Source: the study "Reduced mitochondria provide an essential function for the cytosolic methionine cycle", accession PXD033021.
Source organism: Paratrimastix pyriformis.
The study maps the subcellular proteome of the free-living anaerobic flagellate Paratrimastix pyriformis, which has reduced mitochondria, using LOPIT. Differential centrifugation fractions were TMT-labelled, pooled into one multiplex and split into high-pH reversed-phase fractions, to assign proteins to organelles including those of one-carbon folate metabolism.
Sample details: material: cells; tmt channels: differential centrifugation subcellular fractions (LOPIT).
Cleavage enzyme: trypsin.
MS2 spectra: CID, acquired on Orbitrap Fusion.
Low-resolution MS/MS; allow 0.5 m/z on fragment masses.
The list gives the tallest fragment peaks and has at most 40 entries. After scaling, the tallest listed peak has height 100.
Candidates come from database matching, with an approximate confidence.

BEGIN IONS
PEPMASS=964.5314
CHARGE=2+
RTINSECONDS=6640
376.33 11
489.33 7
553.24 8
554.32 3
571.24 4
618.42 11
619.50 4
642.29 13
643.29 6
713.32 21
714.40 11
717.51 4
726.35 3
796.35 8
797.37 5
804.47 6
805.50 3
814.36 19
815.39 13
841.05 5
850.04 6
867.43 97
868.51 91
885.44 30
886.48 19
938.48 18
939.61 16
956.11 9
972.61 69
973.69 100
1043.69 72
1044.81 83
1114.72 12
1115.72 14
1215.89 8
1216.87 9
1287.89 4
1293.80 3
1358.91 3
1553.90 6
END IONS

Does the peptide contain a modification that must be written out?
Yes. Modification list: acetylation on the N-terminus and a TMT 6/10/11-plex tag on K18.

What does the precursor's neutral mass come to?
Neutral mass = 2 × (m/z − 1.00728) = 1927.048 Da.

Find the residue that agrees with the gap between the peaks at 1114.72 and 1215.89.
The spacing of 101.17 matches threonine (T), whose residue mass is 101.05.

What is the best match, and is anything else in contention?
* [Acetyl]-STPATAAATAAPASVEIK[TMT6plex] (confidence 99%)

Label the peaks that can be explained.
376.33 [y1 +K[TMT6plex]] | 489.33 [y2 +I] | 618.42 [y3 +E] | 717.51 [y4 +V] | 804.47 [y5 +S] | 972.61 [y7 +PA] | 1043.69 [y8 +A] | 1114.72 [y9 +A] | 1215.89 [y10 +T] | 571.24 [b6] | 642.29 [b7 +A] | 713.32 [b8 +A] | 814.36 [b9 +T] | 885.44 [b10 +A] | 553.24 [b6-H2O] | 796.35 [b9-H2O] | 867.43 [b10-H2O] | 938.48 [b11-H2O] | 554.32 [b6-H2O isotope] | 619.50 [y3 isotope] | 643.29 [b7 isotope] | 714.40 [b8 isotope] | 797.37 [b9-H2O isotope] | 805.50 [y5 isotope] | 886.48 [b10 isotope]

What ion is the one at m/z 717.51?
Peak at m/z 717.51, assigned y4: the last 4 residues (VEIK), charge 1+.

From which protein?
dihydropyrimidine dehydrogenase (NADP(+)) (PAPYR_2780, A0ABQ8UP25), residues 2 to 19.